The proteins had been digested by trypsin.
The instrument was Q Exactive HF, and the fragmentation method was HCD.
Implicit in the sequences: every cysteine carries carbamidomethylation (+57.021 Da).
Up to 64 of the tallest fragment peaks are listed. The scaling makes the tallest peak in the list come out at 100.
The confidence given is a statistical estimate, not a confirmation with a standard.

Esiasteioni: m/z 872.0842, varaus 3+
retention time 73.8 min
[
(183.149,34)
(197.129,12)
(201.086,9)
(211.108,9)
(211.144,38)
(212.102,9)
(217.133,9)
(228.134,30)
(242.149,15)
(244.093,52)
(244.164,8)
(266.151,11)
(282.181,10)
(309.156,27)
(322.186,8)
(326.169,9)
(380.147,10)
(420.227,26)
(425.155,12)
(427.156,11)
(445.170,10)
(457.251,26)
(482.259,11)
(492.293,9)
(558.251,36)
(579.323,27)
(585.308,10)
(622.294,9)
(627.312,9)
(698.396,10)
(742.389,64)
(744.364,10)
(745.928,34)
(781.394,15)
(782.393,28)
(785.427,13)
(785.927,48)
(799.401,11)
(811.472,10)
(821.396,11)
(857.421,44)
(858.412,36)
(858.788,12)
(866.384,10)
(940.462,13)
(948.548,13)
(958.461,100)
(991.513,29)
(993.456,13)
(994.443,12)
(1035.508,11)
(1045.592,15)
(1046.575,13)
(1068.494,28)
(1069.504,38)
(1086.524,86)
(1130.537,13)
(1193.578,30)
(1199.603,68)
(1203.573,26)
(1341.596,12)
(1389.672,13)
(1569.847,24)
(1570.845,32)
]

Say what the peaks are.
- 322.186: y2 +FR
- 492.293: y4 +GL
- 579.323: y5 +S
- 742.389: y6 +Y
- 857.421: y7 +D
- 958.461: y8 +T
- 1086.524: y9 +Q
- 1199.603: y10 +L
- 244.093: b2 +DQ
- 445.170: b4 +SN
- 558.251: b5 +I
- 940.462: y8-18
- 1069.504: y9-17
- 427.156: b4-18
- 228.134: internal NI
- 242.149: internal LQ
- 380.147: internal TYD

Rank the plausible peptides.
  DQSNIYTYDTTLLQTDYSGLFR (prob. 0.99)

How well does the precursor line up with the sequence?
Expected m/z 872.0818; deviation +2.8 ppm.